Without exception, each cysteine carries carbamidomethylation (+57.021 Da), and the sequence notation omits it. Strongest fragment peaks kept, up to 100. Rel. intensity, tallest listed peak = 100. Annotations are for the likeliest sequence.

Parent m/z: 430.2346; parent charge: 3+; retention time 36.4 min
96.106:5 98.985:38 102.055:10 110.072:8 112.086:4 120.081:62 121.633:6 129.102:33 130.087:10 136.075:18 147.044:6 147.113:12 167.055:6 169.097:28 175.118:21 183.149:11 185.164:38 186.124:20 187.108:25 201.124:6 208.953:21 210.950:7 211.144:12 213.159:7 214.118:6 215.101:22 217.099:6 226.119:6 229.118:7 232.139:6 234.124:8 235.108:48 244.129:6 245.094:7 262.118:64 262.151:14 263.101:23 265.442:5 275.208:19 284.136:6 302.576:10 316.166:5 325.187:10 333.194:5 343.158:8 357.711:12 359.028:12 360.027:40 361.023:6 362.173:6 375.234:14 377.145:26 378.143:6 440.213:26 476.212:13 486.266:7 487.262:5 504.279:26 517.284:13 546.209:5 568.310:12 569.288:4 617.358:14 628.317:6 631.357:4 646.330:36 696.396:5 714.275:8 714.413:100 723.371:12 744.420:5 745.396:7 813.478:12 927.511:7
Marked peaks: 147.11: y1 +K; 275.21: y2 +K; 504.28: y4 +ND; 617.36: y5 +L; 714.41: y6 +P; 357.71: y6^2; 813.48: y7 +V; 927.51: y8 +N; 215.10: b2 +VD; 362.17: b3 +F; 476.21: b4 +N; 129.10: y1-H2O; 130.09: y1-NH3; 486.27: y4-H2O; 244.13: y4-NH3^2; 696.40: y6-H2O; 187.11: a2; 325.19: int. PLN; 343.16: int. LND; 377.15: int. DFN; 440.21: int. PLND; 568.31: int. PLNDK; 120.08: imm F
Interpretation: VDFNVPLNDKK, confident, 99%
Formula: C58H93N15O18
Matched intensity: 41%
Cleavages seen: 8 of 10
Protein: Phosphoglycerate kinase (ASPBRDRAFT_121608, A0A1L9UQT3)
Location: 23-33
Protein's organism: Aspergillus brasiliensis
Precursor neutral mass: 1287.682 Da
Order not shown by the fragments: V1-D2, N8-D9

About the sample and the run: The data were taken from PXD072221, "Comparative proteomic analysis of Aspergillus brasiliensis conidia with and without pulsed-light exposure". The sample derives from Aspergillus brasiliensis CBS 101740. Sample details: strain: CBS 101740; material: conidia; treatment: untreated control; dose: 0 J/cm2. The peptides come from proteins digested with trypsin. The measurements were made on Q Exactive HF.